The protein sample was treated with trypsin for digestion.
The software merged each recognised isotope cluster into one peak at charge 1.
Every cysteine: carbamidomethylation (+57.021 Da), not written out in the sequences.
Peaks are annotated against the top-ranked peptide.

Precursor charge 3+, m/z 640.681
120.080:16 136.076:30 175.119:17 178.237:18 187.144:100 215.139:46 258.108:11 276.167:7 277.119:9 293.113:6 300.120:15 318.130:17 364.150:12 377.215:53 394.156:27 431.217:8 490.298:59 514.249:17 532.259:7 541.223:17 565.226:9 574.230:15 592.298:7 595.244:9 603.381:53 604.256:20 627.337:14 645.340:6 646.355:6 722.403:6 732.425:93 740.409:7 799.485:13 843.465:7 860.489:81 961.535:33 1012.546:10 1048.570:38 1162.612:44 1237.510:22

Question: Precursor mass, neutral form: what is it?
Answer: Multiplying (m/z − 1.00728) by 3 gives a neutral mass of 1919.021 Da.

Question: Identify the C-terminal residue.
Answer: It is arginine (R).

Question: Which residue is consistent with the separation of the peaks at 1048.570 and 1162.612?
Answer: A residue mass of 114.043, that of asparagine (N), matches the observed gap of 114.042.

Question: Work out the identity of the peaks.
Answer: y1 +R (175.119); y2 +T (276.167); y3 +T (377.215); y4 +L (490.298); y5 +L (603.381); y6 +E (732.425); y7 +Q (860.489); y8 +T (961.535); y9 +S (1048.570); y10 +N (1162.612); b2 +TL (215.139); b5 +STE (532.259); b6 +L (645.340); y7-NH3 (843.465); b5-H2O (514.249); b6-H2O (627.337); b7-H2O (740.409); a2 (187.144); int. QE (258.108); int. STE-H2O (300.120); int. STE (318.130); int. LSTE (431.217)

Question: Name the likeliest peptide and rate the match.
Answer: TLSTELLNSTQELLTTR [0.99]

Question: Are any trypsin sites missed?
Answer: No.